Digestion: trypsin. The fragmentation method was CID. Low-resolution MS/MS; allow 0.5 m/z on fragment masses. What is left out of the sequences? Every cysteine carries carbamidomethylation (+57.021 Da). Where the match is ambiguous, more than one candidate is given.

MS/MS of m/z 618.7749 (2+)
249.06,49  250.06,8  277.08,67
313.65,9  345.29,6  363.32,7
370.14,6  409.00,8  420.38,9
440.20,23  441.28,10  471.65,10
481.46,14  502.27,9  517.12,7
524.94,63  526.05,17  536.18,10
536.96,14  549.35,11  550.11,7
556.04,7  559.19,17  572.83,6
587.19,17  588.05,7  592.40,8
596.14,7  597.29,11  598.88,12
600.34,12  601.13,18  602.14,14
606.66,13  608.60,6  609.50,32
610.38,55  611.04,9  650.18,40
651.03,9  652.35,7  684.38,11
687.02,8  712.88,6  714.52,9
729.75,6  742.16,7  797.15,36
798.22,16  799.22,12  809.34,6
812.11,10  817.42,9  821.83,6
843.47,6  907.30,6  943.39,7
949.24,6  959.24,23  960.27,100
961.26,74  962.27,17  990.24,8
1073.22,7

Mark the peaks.
363.32 [y(3)+ +DTK], 420.38 [y(4)+ +G], 549.35 [y(5)+ +E], 650.18 [y(6)+ +T], 797.15 [y(7)+ +F], 960.27 [y(8)+ +Y], 277.08 [b(2)+ +FE], 440.20 [b(3)+ +Y], 587.19 [b(4)+ +F], 817.42 [b(6)+ +TE], 943.39 [y(8)-NH3+], 249.06 [a(2)+], 559.19 [a(4)+], 609.50 [parent-H2O++], 588.05 [b(4)+ M+1], 651.03 [y(6)+ M+1], 798.22 [y(7)+ M+1], 961.26 [y(8)+ M+1]

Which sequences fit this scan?
* FEYFTEGDTK	0.99

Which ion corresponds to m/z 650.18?
m/z 650.18 = y(6)+; the last 6 residues (TEGDTK), charge 1+.

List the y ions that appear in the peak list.
y3, y4, y5, y6, y7 and y8.

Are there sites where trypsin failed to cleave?
No.